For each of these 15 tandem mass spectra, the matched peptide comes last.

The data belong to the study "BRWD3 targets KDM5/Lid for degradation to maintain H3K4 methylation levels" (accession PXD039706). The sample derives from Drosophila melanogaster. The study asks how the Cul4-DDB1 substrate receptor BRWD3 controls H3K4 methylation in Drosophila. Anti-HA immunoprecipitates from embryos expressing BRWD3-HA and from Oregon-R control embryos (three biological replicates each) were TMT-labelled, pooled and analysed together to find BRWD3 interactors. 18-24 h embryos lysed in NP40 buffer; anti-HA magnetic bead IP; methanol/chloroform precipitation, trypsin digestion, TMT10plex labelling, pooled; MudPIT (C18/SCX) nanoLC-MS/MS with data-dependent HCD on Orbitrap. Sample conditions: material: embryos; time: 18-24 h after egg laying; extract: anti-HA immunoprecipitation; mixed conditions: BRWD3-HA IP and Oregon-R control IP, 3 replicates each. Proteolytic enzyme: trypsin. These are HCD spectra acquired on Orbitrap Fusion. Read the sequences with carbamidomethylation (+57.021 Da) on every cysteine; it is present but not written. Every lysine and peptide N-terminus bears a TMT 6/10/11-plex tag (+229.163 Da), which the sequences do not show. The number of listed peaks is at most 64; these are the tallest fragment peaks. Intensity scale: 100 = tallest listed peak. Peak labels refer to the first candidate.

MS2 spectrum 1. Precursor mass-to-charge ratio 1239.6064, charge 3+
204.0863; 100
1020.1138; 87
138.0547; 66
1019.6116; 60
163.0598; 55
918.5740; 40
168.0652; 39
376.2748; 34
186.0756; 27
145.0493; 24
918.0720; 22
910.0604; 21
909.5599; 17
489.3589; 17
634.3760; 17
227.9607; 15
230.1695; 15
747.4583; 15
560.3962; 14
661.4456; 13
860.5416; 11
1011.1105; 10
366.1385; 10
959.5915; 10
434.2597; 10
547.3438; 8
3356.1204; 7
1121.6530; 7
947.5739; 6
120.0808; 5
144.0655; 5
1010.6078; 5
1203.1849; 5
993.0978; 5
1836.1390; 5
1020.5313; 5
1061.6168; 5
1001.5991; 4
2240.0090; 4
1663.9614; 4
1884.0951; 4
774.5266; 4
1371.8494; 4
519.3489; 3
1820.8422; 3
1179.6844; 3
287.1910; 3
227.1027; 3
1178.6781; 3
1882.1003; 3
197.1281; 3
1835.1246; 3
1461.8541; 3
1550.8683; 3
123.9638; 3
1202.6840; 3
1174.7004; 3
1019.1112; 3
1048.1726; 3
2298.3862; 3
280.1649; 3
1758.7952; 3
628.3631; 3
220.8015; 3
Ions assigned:
ion	m/z
y1	376.2748
y2	489.3589
y3	560.3962
y4	661.4456
y5	774.5266
b1	287.1910
b2	434.2597
b3	547.3438
b4	634.3760
b5	747.4583
b6	860.5416
b7	947.5739
b8	1061.6168
b9	1174.7004
a3	519.3489
HexNAc fragment	138.0547
HexNAc fragment	144.0655
HexNAc-2H2O	168.0652
HexNAc-H2O	186.0756
HexNAc	204.0863
HexHexNAc	366.1385
Y0^2+	918.0720
Y1^2+	1019.6116
Y0	1835.1246
Imm-F	120.0808
tag ion	230.1695
Y0^2+ M+1	918.5740
Y1^2+ M+1	1020.1138
Y0 M+1	1836.1390
Proposed peptide: GFLSILSNLTAIK, glycosylated (about 1882 Da of glycan, composition uncertain)
Conf.: 0.90
Lower-ranked matches: none found

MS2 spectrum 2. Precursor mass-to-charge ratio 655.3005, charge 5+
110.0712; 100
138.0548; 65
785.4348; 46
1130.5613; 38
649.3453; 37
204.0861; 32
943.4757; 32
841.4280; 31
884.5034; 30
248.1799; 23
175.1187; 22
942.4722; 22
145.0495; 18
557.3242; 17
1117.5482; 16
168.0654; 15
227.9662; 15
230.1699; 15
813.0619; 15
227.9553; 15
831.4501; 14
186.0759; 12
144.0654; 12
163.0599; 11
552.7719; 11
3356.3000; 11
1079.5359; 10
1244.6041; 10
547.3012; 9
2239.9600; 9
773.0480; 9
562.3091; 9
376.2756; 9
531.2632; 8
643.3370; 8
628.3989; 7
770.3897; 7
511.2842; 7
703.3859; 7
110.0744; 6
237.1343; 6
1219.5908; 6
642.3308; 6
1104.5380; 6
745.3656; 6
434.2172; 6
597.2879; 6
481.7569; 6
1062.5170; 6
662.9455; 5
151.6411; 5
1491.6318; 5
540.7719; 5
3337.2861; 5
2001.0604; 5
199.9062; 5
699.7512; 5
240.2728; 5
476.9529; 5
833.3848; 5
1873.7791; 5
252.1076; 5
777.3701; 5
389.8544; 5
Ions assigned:
ion	m/z
y1	175.1187
y3	434.2172
y4	547.3012
y6	703.3859
y7	831.4501
y10	1130.5613
y11	1244.6041
b8	1104.5380
b8^2+	552.7719
HexNAc fragment	138.0548
HexNAc fragment	144.0654
HexNAc-2H2O	168.0654
HexNAc-H2O	186.0759
HexNAc	204.0861
Y0^3+	745.3656
Y1^3+	813.0619
Y0^2+	1117.5482
internal HN	252.1076
Imm-H	110.0712
tag ion	230.1699
Proposed peptide: NVSDAHHNPSDQGVLVCR, glycosylated (about 1038 Da of glycan, composition uncertain)
Conf.: 0.90
Lower-ranked matches: none found

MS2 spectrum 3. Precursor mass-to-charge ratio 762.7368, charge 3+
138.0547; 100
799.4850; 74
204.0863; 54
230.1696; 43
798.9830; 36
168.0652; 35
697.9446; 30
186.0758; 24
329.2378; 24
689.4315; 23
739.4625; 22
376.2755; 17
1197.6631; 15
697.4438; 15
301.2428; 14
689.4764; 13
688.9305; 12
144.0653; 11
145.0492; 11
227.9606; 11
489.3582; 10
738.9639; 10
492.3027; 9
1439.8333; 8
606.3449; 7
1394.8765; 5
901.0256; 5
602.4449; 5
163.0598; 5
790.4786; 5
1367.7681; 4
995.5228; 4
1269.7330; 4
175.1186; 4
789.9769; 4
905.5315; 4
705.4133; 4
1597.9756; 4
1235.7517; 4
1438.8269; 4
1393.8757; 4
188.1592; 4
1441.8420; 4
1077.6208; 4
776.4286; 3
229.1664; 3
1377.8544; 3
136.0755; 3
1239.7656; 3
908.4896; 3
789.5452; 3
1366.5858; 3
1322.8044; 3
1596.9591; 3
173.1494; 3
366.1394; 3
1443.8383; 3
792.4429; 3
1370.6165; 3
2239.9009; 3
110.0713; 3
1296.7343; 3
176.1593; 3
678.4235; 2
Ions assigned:
ion	m/z
y1	376.2755
y2	489.3582
y3	602.4449
y4	689.4764
b1	329.2378
b2	492.3027
b3	606.3449
b4	705.4133
b5	792.4429
b6	905.5315
a1	301.2428
HexNAc fragment	138.0547
HexNAc fragment	144.0653
HexNAc-2H2O	168.0652
HexNAc-H2O	186.0758
HexNAc	204.0863
HexHexNAc	366.1394
Y0^2+	697.4438
Y1^2+	798.9830
Y0	1393.8757
Y1	1596.9591
Imm-Y	136.0755
tag ion	230.1696
Y0 M+1	1394.8765
Y1 M+1	1597.9756
Proposed peptide: VYN[Glycan:HexNAc2Hex3]VSLLK
Conf.: 0.90
Lower-ranked matches: none found
Mods: an N-glycan of composition HexNAc2Hex3 on N3 | Explained intensity: 59% | Residues the ladder does not order: none

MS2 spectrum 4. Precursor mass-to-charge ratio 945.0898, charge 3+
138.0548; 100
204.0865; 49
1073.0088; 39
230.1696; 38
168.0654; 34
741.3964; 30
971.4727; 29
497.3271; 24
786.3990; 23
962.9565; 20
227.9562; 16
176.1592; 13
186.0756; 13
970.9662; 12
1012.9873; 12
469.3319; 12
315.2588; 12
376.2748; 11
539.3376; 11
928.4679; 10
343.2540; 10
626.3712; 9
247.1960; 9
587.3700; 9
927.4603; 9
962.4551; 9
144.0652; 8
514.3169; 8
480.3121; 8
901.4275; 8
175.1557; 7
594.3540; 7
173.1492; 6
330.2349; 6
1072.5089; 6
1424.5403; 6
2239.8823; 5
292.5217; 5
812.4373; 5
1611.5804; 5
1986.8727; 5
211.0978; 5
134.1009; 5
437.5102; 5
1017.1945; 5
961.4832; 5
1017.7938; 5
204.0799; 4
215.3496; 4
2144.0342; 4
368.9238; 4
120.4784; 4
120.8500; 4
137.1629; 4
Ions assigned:
ion	m/z
y1	376.2748
y2	539.3376
y4	786.3990
y5	901.4275
b1	343.2540
b2	480.3121
b3	594.3540
a1	315.2588
HexNAc fragment	138.0548
HexNAc fragment	144.0652
HexNAc-2H2O	168.0654
HexNAc-H2O	186.0756
HexNAc	204.0865
Y0^2+	970.9662
Y1^2+	1072.5089
tag ion	230.1696
Proposed peptide: IHN[Glycan:HexNAc2Hex3]ATNCDSCYK
Conf.: 0.90
Lower-ranked matches: none found
Mods: an N-glycan of composition HexNAc2Hex3 on N3 | Explained intensity: 49% | Taxon: Drosophila melanogaster | Residues the ladder does not order: A4-C7, S9-C10

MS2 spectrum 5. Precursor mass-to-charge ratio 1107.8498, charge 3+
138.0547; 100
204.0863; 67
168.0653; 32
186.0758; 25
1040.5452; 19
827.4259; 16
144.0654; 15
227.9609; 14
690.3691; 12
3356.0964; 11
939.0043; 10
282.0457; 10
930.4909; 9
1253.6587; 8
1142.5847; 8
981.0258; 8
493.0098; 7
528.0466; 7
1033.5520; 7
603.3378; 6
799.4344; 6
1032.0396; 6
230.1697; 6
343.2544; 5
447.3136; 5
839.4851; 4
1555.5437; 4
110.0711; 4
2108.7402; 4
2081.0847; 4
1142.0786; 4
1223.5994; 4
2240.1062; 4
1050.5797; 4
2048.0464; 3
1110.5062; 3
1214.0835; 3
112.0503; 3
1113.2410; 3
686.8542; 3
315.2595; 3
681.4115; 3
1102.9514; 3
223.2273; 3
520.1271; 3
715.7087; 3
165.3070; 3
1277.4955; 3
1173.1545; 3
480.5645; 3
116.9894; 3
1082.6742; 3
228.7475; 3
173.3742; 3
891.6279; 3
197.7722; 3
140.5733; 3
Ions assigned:
ion	m/z
y2	447.3136
y4	681.4115
y6	839.4851
y8	1050.5797
b1	343.2544
b3	603.3378
b4	690.3691
b5	827.4259
y8-17	1033.5520
a1	315.2595
a5	799.4344
HexNAc fragment	138.0547
HexNAc fragment	144.0654
HexNAc-2H2O	168.0653
HexNAc-H2O	186.0758
HexNAc	204.0863
Y0^2+	939.0043
Y1^2+	1040.5452
Y2^2+	1142.0786
Imm-H	110.0711
tag ion	230.1697
Y2^2+ M+1	1142.5847
Proposed peptide: IMESHPNGTFSAK, glycosylated (about 1445 Da of glycan, composition uncertain)
Conf.: 0.90
Lower-ranked matches: none found

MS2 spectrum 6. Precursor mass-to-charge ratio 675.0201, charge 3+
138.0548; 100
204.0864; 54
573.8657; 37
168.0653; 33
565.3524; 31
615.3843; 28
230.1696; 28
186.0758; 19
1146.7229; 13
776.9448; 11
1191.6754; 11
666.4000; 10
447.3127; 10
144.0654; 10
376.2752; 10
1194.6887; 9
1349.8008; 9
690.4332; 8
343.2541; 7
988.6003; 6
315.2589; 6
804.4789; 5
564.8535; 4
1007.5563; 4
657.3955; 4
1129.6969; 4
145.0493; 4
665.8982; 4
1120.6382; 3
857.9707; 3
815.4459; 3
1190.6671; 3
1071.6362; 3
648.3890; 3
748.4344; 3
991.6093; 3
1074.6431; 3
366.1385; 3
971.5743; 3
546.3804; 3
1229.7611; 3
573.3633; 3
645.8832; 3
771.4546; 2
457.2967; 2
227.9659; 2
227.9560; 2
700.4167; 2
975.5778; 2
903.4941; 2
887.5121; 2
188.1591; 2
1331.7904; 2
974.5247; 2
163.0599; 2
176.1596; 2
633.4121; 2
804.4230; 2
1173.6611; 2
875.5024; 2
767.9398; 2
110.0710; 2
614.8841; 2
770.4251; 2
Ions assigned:
ion	m/z
y1	376.2752
y2	447.3127
y3	546.3804
y4	633.4121
y5	690.4332
y6	804.4789
b1	343.2541
b2	457.2967
b5	700.4167
b6	771.4546
a1	315.2589
HexNAc fragment	138.0548
HexNAc fragment	144.0654
HexNAc-2H2O	168.0653
HexNAc-H2O	186.0758
HexNAc	204.0864
HexHexNAc	366.1385
Y0^2+	573.8657
Y1+Fuc^2+	748.4344
Y2^2+	776.9448
Y3^2+	857.9707
Y0	1146.7229
Y1	1349.8008
tag ion	230.1696
Proposed peptide: LN[Glycan:HexNAc2Hex2Fuc1]GSVAK
Conf.: 0.90
Lower-ranked matches: none found
Mods: an N-glycan of composition HexNAc2Hex2Fuc1 on N2 | Explained intensity: 68% | Residues the ladder does not order: none

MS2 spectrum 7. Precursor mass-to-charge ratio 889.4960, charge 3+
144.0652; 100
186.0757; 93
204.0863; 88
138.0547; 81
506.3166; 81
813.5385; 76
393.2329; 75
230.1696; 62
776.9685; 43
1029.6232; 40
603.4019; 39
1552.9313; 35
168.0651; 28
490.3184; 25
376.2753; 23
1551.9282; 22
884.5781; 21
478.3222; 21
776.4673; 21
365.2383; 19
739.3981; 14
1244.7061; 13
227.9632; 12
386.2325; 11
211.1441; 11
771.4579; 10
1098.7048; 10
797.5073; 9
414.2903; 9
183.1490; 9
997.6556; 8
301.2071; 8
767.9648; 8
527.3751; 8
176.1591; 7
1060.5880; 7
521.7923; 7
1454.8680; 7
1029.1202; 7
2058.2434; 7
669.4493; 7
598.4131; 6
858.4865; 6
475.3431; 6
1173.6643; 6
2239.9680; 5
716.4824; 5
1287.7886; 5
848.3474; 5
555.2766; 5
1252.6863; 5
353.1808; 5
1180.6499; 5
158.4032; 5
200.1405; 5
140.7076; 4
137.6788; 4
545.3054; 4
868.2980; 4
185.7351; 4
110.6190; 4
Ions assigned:
ion	m/z
y1	376.2753
y2	490.3184
y3	603.4019
y4	716.4824
y5	813.5385
y6	884.5781
y7	997.6556
y8	1098.7048
y13	1551.9282
y13^2+	776.4673
b1	393.2329
b2	506.3166
b5	771.4579
b6	858.4865
b8	1060.5880
b9	1173.6643
b10	1244.7061
a1	365.2383
a2	478.3222
HexNAc fragment	138.0547
HexNAc fragment	144.0652
HexNAc-2H2O	168.0651
HexNAc-H2O	186.0757
HexNAc	204.0863
Y0^2+	1029.1202
internal LP-28	183.1490
internal LP	211.1441
internal PPAS	353.1808
internal PPASTT	555.2766
tag ion	230.1696
y13 M+1	1552.9313
Proposed peptide: YLPPASTTLAPIINK with O-linked sugar of composition HexNAc3 (+609.238 Da); the site is not settled
Conf.: 0.90
Lower-ranked matches: none found

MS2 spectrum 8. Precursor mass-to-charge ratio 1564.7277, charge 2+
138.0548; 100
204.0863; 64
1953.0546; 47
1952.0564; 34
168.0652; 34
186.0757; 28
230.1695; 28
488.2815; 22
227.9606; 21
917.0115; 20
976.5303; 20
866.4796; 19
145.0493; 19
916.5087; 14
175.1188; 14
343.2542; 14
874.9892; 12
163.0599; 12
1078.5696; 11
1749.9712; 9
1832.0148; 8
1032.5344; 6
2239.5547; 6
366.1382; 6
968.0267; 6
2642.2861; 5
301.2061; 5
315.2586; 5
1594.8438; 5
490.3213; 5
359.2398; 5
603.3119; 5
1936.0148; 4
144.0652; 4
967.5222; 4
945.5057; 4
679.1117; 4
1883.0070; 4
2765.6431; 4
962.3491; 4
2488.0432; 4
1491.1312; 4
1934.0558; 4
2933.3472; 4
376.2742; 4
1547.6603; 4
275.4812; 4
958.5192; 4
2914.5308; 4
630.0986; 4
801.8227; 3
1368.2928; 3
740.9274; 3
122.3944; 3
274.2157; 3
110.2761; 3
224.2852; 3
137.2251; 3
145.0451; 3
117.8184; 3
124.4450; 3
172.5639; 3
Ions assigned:
ion	m/z
y1	175.1188
y3	359.2398
y4	488.2815
y5	603.3119
y8	945.5057
y9	1032.5344
b1	343.2542
b2	490.3213
a1	315.2586
HexNAc fragment	138.0548
HexNAc fragment	144.0652
HexNAc-2H2O	168.0652
HexNAc-H2O	186.0757
HexNAc	204.0863
HexHexNAc	366.1382
Y0^2+	874.9892
Y1^2+	976.5303
Y1	1952.0564
tag ion	230.1695
Y1 M+1	1953.0546
Proposed peptide: LFN[Glycan:HexNAc2Hex6]LSQTLDEIAR selected as M+1
Conf.: 0.90
Lower-ranked matches: none found
Mods: an N-glycan of composition HexNAc2Hex6 on N3 | Explained intensity: 64% | Taxon: Drosophila melanogaster | Residues the ladder does not order: N3-L4, Q6-L8, I11-A12

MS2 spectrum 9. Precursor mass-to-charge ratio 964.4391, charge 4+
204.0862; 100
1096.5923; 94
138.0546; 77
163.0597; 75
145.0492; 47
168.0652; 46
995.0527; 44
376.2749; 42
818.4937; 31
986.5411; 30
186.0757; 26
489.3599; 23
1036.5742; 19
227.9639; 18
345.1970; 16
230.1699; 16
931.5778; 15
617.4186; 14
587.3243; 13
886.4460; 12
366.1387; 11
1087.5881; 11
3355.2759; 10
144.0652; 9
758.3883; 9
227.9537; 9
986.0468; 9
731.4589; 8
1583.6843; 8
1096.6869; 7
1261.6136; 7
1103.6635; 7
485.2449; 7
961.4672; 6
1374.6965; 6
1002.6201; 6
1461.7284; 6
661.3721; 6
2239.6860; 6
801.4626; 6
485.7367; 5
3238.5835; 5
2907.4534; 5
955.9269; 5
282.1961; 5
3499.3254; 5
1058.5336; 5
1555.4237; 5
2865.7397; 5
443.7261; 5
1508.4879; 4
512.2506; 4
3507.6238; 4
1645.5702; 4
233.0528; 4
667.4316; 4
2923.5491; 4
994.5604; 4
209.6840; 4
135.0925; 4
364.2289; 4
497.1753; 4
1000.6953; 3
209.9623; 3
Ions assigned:
ion	m/z
y1	376.2749
y2	489.3599
y3	617.4186
y4	731.4589
y5	818.4937
y6	931.5778
y7	1002.6201
y8	1103.6635
b1	345.1970
b3	587.3243
b5	758.3883
b6	886.4460
b8	1058.5336
y5-17	801.4626
HexNAc fragment	138.0546
HexNAc fragment	144.0652
HexNAc-2H2O	168.0652
HexNAc-H2O	186.0757
HexNAc	204.0862
HexHexNAc	366.1387
Y0^2+	995.0527
Y1^2+	1096.5923
tag ion	230.1699
Proposed peptide: DIEGN[Glycan:HexNAc2Hex9]QTALSNQLK selected as M+1
Conf.: 0.90
Lower-ranked matches: none found
Mods: an N-glycan of composition HexNAc2Hex9 on N5 | Explained intensity: 62% | Taxon: Drosophila melanogaster | Residues the ladder does not order: I2-E3, G4-N5

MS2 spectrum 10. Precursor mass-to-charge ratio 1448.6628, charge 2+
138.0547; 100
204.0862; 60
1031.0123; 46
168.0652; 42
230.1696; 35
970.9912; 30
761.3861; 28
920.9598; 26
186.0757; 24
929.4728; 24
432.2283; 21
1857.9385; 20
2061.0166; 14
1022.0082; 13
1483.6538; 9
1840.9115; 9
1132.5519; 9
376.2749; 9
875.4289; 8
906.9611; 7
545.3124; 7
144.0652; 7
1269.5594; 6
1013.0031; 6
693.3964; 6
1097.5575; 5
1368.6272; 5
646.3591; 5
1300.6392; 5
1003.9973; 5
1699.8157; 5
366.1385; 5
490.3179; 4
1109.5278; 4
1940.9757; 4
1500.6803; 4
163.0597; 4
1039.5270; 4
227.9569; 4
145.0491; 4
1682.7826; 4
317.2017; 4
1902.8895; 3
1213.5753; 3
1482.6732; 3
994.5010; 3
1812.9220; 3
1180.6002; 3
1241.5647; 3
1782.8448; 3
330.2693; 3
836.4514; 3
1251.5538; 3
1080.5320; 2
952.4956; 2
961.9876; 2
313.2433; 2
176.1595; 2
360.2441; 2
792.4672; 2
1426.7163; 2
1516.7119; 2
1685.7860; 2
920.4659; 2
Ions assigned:
ion	m/z
y1	376.2749
y2	490.3179
y5	836.4514
y7	1097.5575
y10	1426.7163
b1	317.2017
b2	432.2283
b3	545.3124
b4	646.3591
b5	761.3861
b6	875.4289
b8	1109.5278
b9	1269.5594
b10	1368.6272
b11	1482.6732
y7-17	1080.5320
b9-18	1251.5538
a9	1241.5647
HexNAc fragment	138.0547
HexNAc fragment	144.0652
HexNAc-2H2O	168.0652
HexNAc-H2O	186.0757
HexNAc	204.0862
HexHexNAc	366.1385
Y0^2+	929.4728
Y1^2+	1031.0123
Y2^2+	1132.5519
Y3^2+	1213.5753
Y0	1857.9385
Y1	2061.0166
tag ion	230.1696
Proposed peptide: SDITDNFSCVNK plus an N-glycan near 1038 Da; its composition is open
Conf.: 0.90
Lower-ranked matches: none found

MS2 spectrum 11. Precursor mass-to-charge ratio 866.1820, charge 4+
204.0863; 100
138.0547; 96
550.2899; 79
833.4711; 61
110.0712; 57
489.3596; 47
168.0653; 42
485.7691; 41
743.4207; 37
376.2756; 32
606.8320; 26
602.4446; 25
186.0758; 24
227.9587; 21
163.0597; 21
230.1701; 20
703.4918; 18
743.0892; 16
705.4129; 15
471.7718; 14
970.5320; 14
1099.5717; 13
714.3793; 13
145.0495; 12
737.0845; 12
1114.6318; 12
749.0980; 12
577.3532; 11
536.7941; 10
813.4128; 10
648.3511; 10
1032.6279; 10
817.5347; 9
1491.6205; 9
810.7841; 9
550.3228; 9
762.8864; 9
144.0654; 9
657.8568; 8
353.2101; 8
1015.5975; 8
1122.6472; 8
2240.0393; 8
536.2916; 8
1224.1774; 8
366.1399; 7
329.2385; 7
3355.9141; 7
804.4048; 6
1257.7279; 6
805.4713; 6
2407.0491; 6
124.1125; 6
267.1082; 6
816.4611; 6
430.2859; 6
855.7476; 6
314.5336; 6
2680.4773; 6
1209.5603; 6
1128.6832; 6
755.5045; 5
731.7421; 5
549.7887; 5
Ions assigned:
ion	m/z
y1	376.2756
y2	489.3596
y3	602.4446
y4	703.4918
y5	817.5347
y7	1032.6279
b1	329.2385
b2	430.2859
b3	577.3532
b4	705.4129
b5	833.4711
b6	970.5320
b6^2+	485.7691
b7	1099.5717
b7^2+	550.2899
b8^2+	606.8320
b10^2+	714.3793
y7-17	1015.5975
y8-17	1128.6832
y9-17	1257.7279
b9-18^2+	648.3511
b11-17^2+	762.8864
b12-17^2+	813.4128
a5	805.4713
HexNAc fragment	138.0547
HexNAc fragment	144.0654
HexNAc-2H2O	168.0653
HexNAc-H2O	186.0758
HexNAc	204.0863
HexHexNAc	366.1399
Y0^2+	1122.6472
Y1^2+	1224.1774
internal HE	267.1082
Imm-H	110.0712
tag ion	230.1701
Proposed peptide: VTFQQHEITN[Glycan:HexNAc2Hex5]NTIIK selected as M+1
Conf.: 0.90
Lower-ranked matches: none found
Mods: an N-glycan of composition HexNAc2Hex5 on N10 | Explained intensity: 74% | Taxon: Drosophila melanogaster | Residues the ladder does not order: T9-N10

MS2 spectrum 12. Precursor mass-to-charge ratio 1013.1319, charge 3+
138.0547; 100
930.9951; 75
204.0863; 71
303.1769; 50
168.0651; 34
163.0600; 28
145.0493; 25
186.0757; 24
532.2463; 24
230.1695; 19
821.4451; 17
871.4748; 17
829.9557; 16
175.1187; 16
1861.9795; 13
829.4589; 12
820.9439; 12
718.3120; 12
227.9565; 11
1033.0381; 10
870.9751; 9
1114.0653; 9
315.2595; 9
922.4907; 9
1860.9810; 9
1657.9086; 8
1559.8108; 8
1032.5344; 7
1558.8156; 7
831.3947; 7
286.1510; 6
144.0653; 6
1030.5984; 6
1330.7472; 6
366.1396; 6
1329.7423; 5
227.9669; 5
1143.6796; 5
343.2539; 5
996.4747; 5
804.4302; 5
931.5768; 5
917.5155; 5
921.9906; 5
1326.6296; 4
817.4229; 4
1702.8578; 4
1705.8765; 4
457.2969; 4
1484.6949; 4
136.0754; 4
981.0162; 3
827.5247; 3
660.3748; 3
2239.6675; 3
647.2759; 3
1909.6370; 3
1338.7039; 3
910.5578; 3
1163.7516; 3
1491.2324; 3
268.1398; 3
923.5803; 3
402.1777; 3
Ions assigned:
ion	m/z
y1	175.1187
y2	303.1769
y4	532.2463
y5	647.2759
y6	718.3120
y7	831.3947
b1	343.2539
b2	457.2969
b6	827.5247
y2-17	286.1510
b7-17	923.5803
b11-17	1338.7039
a1	315.2595
HexNAc fragment	138.0547
HexNAc fragment	144.0653
HexNAc-2H2O	168.0651
HexNAc-H2O	186.0757
HexNAc	204.0863
HexHexNAc	366.1396
Y0^2+	829.4589
Y1^2+	930.9951
Y2^2+	1032.5344
Y0	1657.9086
Y1	1860.9810
tag ion	230.1695
Y0^2+ M+1	829.9557
Y2^2+ M+1	1033.0381
Y1 M+1	1861.9795
Proposed peptide: IN[Glycan:HexNAc2Hex6]GSLIIADNDQR selected as M+1
Conf.: 0.90
Lower-ranked matches: none found
Mods: an N-glycan of composition HexNAc2Hex6 on N2 | Explained intensity: 69% | Residues the ladder does not order: G3-I6, N10-D11

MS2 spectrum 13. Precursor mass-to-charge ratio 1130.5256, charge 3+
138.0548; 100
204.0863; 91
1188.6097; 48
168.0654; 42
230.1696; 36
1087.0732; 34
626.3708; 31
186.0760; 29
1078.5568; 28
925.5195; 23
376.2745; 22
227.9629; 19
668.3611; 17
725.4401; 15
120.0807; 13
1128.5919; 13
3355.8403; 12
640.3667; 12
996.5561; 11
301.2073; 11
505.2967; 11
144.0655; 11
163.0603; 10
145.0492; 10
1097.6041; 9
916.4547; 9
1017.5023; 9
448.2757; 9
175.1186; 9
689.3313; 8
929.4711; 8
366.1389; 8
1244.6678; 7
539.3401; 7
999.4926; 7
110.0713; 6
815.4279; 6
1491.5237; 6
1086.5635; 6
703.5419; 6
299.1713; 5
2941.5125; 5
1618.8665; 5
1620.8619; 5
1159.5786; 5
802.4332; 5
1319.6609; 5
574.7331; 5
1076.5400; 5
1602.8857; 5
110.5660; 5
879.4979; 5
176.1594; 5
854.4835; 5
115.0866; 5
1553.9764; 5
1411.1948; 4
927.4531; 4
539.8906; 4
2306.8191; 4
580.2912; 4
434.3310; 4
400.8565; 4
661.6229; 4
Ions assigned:
ion	m/z
y1	376.2745
y2	539.3401
y3	626.3708
y4	725.4401
y5	854.4835
y6	925.5195
y7	996.5561
y8	1097.6041
y9	1244.6678
b1	301.2073
b2	448.2757
b3	505.2967
b4	668.3611
b5	815.4279
b6	929.4711
b7	1076.5400
b10	1319.6609
b8-18	1159.5786
a4	640.3667
HexNAc fragment	138.0548
HexNAc fragment	144.0655
HexNAc-2H2O	168.0654
HexNAc-H2O	186.0760
HexNAc	204.0863
HexHexNAc	366.1389
Y0^2+	1087.0732
Y1^2+	1188.6097
Imm-F	120.0807
tag ion	230.1696
Proposed peptide: AFGYFN[Glycan:HexNAc2Hex5]FTAAEVSYK
Conf.: 0.90
Lower-ranked matches: none found
Mods: an N-glycan of composition HexNAc2Hex5 on N6 | Explained intensity: 71% | Taxon: Drosophila melanogaster | Residues the ladder does not order: none

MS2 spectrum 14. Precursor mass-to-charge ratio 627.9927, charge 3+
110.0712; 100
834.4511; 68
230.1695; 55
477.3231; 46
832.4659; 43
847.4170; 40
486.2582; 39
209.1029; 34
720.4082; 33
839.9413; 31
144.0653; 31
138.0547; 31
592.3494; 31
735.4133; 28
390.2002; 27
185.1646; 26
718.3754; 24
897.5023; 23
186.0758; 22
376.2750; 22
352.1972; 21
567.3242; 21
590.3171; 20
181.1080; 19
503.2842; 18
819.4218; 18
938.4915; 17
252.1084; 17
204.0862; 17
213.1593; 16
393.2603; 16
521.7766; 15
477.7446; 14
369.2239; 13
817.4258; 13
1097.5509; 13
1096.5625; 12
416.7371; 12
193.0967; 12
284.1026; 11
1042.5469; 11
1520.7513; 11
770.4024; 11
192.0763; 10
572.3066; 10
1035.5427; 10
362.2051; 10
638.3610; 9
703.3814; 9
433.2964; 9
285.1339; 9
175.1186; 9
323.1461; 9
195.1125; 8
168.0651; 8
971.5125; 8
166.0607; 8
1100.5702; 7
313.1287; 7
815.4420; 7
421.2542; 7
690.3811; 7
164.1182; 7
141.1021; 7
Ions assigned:
ion	m/z
y1	175.1186
y3	369.2239
y5	567.3242
y6	638.3610
y7	735.4133
y8	832.4659
y8^2+	416.7371
b1	390.2002
b2	503.2842
b3	590.3171
b4	718.3754
b5	847.4170
y3-17	352.1972
y8-17	815.4420
b3-18	572.3066
a1	362.2051
a4	690.3811
a5	819.4218
HexNAc fragment	138.0547
HexNAc fragment	144.0653
HexNAc-2H2O	168.0651
HexNAc-H2O	186.0758
HexNAc	204.0862
Y0^2+	839.9413
tag ion	230.1695
Proposed peptide: CLSQEPPAPTPPR, carrying O-linked sugar of composition HexNAc1 (+203.079 Da) at an undetermined site
Conf.: 0.90
Lower-ranked matches: none found

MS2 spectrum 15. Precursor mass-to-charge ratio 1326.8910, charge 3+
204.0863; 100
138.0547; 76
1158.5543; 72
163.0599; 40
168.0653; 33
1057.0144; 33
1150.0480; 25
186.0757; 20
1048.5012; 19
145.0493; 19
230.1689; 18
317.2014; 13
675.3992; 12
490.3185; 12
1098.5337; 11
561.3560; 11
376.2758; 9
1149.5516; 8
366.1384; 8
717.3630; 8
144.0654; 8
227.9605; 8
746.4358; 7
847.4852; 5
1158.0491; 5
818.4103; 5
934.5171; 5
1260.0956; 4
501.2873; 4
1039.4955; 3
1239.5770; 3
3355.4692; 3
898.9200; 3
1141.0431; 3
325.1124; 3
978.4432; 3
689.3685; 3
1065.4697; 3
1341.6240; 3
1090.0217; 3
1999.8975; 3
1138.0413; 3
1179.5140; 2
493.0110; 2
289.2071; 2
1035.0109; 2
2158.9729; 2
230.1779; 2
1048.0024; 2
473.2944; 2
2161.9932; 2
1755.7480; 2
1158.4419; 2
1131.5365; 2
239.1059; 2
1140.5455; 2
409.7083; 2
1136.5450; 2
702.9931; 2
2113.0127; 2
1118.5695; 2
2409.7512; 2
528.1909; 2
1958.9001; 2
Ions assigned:
ion	m/z
y1	376.2758
y2	490.3185
y3	561.3560
y4	675.3992
y5	746.4358
y6	847.4852
y7	934.5171
y15^2+	898.9200
b1	317.2014
b3	501.2873
b5	717.3630
b6	818.4103
b7	978.4432
b8	1065.4697
b9	1179.5140
y9-17	1118.5695
a1	289.2071
a3	473.2944
a5	689.3685
HexNAc fragment	138.0547
HexNAc fragment	144.0654
HexNAc-2H2O	168.0653
HexNAc-H2O	186.0757
HexNAc	204.0863
HexHexNAc	366.1384
Hex2HexNAc	528.1909
Y0^2+	1057.0144
Y1^2+	1158.5543
Y2^2+	1260.0956
Y0	2113.0127
tag ion	230.1689
Proposed peptide: SPSSETCSN[Glycan:HexNAc2Hex9]STANANK selected as M+1
Conf.: 0.90
Lower-ranked matches: none found
Mods: an N-glycan of composition HexNAc2Hex9 on N9 | Explained intensity: 71% | Taxon: Drosophila melanogaster | Residues the ladder does not order: P2-S3, S4-E5